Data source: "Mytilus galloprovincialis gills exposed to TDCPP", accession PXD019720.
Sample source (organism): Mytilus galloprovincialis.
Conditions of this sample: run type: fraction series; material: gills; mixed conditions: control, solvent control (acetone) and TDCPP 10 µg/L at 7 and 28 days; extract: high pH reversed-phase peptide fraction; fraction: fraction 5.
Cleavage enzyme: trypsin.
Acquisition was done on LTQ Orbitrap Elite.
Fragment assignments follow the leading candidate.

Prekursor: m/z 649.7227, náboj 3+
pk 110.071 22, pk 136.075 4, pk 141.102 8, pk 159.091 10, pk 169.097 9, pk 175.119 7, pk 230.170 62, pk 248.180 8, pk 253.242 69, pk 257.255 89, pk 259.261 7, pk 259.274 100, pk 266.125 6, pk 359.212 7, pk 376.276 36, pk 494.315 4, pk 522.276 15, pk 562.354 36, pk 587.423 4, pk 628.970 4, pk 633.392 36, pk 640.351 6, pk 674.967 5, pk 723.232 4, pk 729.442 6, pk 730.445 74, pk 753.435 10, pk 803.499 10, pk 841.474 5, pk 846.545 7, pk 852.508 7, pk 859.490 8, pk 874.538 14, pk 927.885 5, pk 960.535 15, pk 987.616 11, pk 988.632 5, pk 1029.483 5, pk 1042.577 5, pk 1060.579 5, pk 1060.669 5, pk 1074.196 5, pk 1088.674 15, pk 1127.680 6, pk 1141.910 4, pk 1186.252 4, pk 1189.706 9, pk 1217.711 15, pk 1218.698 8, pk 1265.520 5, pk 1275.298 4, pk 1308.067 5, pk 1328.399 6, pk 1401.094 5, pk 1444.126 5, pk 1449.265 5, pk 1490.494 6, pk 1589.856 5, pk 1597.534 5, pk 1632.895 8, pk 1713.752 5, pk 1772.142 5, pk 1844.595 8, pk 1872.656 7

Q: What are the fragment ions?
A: 159.091 -> Imm-W; 230.170 -> cleaved tag; 376.276 -> y1; 494.315 -> b5^2; 562.354 -> y2; 587.423 -> b1; 633.392 -> y3; 730.445 -> y4; 803.499 -> b3; 841.474 -> y5-H2O; 846.545 -> a4; 859.490 -> y5; 874.538 -> b4; 960.535 -> y6; 987.616 -> b5; 1060.669 -> a6; 1088.674 -> b6; 1217.711 -> b7

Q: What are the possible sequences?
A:
#1 [TMT6plex]-K[TMT6plex]ESALTEPAWK[TMT6plex]	secure

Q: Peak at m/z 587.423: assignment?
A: It is b1 at m/z 587.423: the first residue (K), charge 1+.

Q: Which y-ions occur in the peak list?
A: y1, y2, y3, y4, y5 and y6.

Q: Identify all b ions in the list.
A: b1, b3, b4, b5, b6 and b7.